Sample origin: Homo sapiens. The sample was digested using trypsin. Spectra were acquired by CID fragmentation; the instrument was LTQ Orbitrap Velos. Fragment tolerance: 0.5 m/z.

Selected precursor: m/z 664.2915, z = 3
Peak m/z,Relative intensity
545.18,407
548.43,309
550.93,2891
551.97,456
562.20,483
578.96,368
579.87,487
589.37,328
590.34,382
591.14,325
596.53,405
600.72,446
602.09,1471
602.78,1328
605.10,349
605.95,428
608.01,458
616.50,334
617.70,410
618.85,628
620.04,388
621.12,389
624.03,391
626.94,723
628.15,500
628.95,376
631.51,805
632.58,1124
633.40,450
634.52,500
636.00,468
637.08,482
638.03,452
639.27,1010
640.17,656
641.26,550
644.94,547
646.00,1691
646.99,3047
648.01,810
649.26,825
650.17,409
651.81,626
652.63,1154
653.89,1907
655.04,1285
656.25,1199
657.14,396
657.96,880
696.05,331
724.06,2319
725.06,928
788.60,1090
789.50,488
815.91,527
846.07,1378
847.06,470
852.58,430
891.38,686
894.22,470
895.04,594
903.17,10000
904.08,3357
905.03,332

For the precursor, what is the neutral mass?
Applying (m/z − 1.00728) × 3 yields 1989.853 Da.

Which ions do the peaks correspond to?
y5+ 646.99, y9++ 550.93, y13++ 724.06, y14++ 788.60, y15++ 846.07, y16++ 903.17, b5+ 545.18, b6+ 602.09, y5+ M+1 648.01

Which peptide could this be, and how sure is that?
SVNDEGSSDPKDIDQDNR
Posterior probability: 99%
Other possibilities: n/a

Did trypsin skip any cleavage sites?
1; cleavage was missed after K11.

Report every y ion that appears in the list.
y5, y9, y13, y14, y15 and y16.

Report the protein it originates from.
Arginine-glutamic acid dipeptide repeats protein (RERE, Q9P2R6), residues 692 to 709.